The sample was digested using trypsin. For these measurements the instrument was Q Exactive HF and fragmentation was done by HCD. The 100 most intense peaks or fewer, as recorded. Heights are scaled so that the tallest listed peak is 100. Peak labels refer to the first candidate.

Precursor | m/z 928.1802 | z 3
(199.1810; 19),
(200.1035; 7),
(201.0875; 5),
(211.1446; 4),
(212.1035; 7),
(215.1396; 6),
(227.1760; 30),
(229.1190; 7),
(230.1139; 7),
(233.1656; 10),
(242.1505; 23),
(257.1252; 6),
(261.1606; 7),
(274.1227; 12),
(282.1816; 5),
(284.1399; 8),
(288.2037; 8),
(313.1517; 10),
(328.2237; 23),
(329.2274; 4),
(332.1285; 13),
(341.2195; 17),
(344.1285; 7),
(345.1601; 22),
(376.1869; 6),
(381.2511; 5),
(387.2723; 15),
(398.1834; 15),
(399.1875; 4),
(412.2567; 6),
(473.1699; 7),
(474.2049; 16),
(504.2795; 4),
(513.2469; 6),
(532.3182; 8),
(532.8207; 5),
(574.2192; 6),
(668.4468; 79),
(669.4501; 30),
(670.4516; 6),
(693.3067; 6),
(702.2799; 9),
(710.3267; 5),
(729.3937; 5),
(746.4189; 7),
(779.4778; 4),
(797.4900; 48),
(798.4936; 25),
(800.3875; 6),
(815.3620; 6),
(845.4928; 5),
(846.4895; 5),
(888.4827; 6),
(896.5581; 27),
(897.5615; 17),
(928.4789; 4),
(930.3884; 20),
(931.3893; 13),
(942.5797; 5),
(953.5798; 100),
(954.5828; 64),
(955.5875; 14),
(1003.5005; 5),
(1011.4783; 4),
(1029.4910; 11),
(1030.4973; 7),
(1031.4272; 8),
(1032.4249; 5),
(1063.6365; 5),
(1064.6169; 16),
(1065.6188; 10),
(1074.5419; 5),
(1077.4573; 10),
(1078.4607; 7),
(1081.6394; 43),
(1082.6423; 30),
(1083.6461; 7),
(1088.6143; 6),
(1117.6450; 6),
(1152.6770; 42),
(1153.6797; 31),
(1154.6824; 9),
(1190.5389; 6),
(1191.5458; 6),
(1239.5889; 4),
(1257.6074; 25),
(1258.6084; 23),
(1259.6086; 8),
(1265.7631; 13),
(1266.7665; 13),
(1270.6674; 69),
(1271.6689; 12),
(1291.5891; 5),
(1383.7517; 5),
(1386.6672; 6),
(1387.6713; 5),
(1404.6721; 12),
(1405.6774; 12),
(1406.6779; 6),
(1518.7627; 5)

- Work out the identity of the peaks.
  - y2 +LR, 288.2037
- y3 +V, 387.2723
- y6 +PAI, 668.4468
- y7 +E, 797.4900
- y8 +V, 896.5581
- y9 +G, 953.5798
- y10 +Q, 1081.6394
- y11 +A, 1152.6770
- y12 +L, 1265.7631
- b2 +IL, 227.1760
- b3 +T, 328.2237
- b7, 800.3875
- b9 +TQ, 1029.4910
- b11 +LD, 1257.6074
- b12 +F, 1404.6721
- y7-H2O, 779.4778
- y10-H2O, 1063.6365
- y10-NH3, 1064.6169
- y10-H2O++, 532.3182
- b9-H2O, 1011.4783
- b11-H2O, 1239.5889
- b12-H2O, 1386.6672
- a2, 199.1810
- internal AQ, 200.1035
- internal TQ-H2O, 212.1035
- internal LT, 215.1396
- internal LD, 229.1190
- internal TQ, 230.1139
- internal FL-CO, 233.1656
- internal QL, 242.1505
- internal AQG, 257.1252
- internal FL, 261.1606
- internal PAI, 282.1816
- internal PMD, 344.1285
- internal LDF, 376.1869
- internal PAIV, 381.2511
- internal PMDE, 473.1699
- internal PMDET, 574.2192
- internal PMDETQ, 702.2799
- b3 13C, 329.2274
- y10-H2O++ 13C, 532.8207
- y6 13C, 669.4501
- y6 13C2, 670.4516
- y7 13C, 798.4936
- y8 13C, 897.5615
- y9 13C, 954.5828
- y9 13C2, 955.5875
- b9 13C, 1030.4973
- y10-NH3 13C, 1065.6188
- y10 13C, 1082.6423
- y10 13C2, 1083.6461
- y11 13C, 1153.6797
- y11 13C2, 1154.6824
- b11 13C, 1258.6084
- b11 13C2, 1259.6086
- y12 13C, 1266.7665
- b12-H2O 13C, 1387.6713
- b12 13C, 1405.6774
- b12 13C2, 1406.6779

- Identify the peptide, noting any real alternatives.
  #1 ILTPMDETQLDFLLAQGVEPAIVLR	confident, 99%

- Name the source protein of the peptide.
  Lipoprotein (NITINOP_2737, A0A0S4KWE4), residues 121 to 145.

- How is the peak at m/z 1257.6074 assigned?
  The signal at m/z 1257.6074 corresponds to b11, namely the first 11 residues (ILTPMDETQLD), charge 1+.